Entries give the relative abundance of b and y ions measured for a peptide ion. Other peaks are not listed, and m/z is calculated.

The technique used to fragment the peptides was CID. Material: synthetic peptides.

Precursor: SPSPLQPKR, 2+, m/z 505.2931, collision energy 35
1. 175.119;27 "y1"
2. 185.092;15 "b2"
3. 272.124;27 "b3"
4. 303.214;8 "y2"
5. 321.208;8 "y5²⁺"
6. 369.177;12 "b4"
7. 369.735;62 "y6²⁺"
8. 400.267;46 "y3"
9. 413.251;100 "y7²⁺"
10. 418.237;15 "b8²⁺"
11. 461.777;58 "y8²⁺"
12. 482.261;62 "b5"
13. 528.325;27 "y4"
14. 610.320;35 "b6"
15. 641.409;12 "y5"
16. 707.372;4 "b7"
17. 738.462;81 "y6"
18. 825.494;27 "y7"
19. 835.467;23 "b8"

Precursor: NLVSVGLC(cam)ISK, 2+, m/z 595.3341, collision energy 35
1. 228.134;17 "b2"
2. 234.145;4 "y2"
3. 310.675;3 "y5²⁺"
4. 327.203;43 "b3"
5. 347.229;4 "y3"
6. 414.235;8 "b4"
7. 481.771;7 "y9²⁺"
8. 507.260;14 "y4"
9. 513.303;8 "b5"
10. 538.313;2 "y10²⁺"
11. 570.325;5 "b6"
12. 620.344;8 "y5"
13. 677.365;51 "y6"
14. 683.409;5 "b7"
15. 776.433;16 "y7"
16. 843.439;2 "b8"
17. 863.466;100 "y8"
18. 956.523;7 "b9"
19. 962.534;62 "y9"
20. 1043.555;9 "b10"

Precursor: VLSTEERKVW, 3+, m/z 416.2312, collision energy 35
1. 213.160;8 "b2"
2. 359.206;5 "y5²⁺"
3. 517.767;100 "y8²⁺"
4. 574.309;10 "y9²⁺"

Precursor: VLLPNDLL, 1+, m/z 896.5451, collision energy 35
1. 423.297;2 "b4"
2. 537.340;1 "b5"
3. 571.309;100 "y5"
4. 652.366;10 "b6"
5. 684.393;37 "y6"
6. 765.451;35 "b7"

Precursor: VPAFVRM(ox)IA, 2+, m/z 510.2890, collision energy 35
1. 197.128;4 "b2"
2. 268.166;3 "b3"
3. 350.174;1 "y3"
4. 409.223;8 "b7²⁺"
5. 412.228;2 "y7²⁺"
6. 415.234;8 "b4"
7. 460.755;100 "y8²⁺"
8. 465.765;27 "b8²⁺"
9. 605.344;11 "y5"
10. 670.404;2 "b6"
11. 752.412;14 "y6"
12. 817.439;3 "b7"
13. 823.449;19 "y7"
14. 920.502;6 "y8"

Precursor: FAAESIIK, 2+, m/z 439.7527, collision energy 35
1. 147.113;2 "y1"
2. 219.113;37 "b2"
3. 260.197;2 "y2"
4. 290.150;4 "b3"
5. 373.281;1 "y3"
6. 419.193;2 "b4"
7. 460.313;5 "y4"
8. 589.356;10 "y5"
9. 660.393;100 "y6"
10. 731.430;14 "y7"
11. 732.393;6 "b7"

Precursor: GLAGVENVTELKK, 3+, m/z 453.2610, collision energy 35
1. 171.113;5 "b2"
2. 242.150;2 "b3"
3. 480.772;2 "y8²⁺"
4. 530.306;2 "y9²⁺"
5. 558.817;12 "y10²⁺"
6. 594.335;100 "y11²⁺"

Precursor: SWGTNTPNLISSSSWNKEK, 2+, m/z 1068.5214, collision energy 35
1. 404.250;3 "y3"
2. 518.293;3 "y4"
3. 526.754;2 "y9²⁺"
4. 583.296;3 "y10²⁺"
5. 639.838;2 "y11²⁺"
6. 647.278;5 "b6"
7. 696.859;2 "y12²⁺"
8. 704.373;7 "y5"
9. 744.331;3 "b7"
10. 745.386;5 "y13²⁺"
11. 791.405;10 "y6"
12. 795.910;3 "y14²⁺"
13. 852.931;9 "y15²⁺"
14. 878.437;16 "y7"
15. 903.455;17 "y16²⁺"
16. 930.947;7 "b17²⁺"
17. 931.966;47 "y17²⁺"
18. 965.469;16 "y8"
19. 971.458;7 "b9"
20. 995.469;10 "b18²⁺"
21. 1025.005;24 "y18²⁺"
22. 1052.501;72 "y9"
23. 1084.542;7 "b10"
24. 1165.585;28 "y10"
25. 1278.669;10 "y11"
26. 1392.712;3 "y12"
27. 1489.765;100 "y13"
28. 1590.812;21 "y14"
29. 1704.855;10 "y15"
30. 1732.792;3 "b16"
31. 1860.887;9 "b17"
32. 1862.924;3 "y17"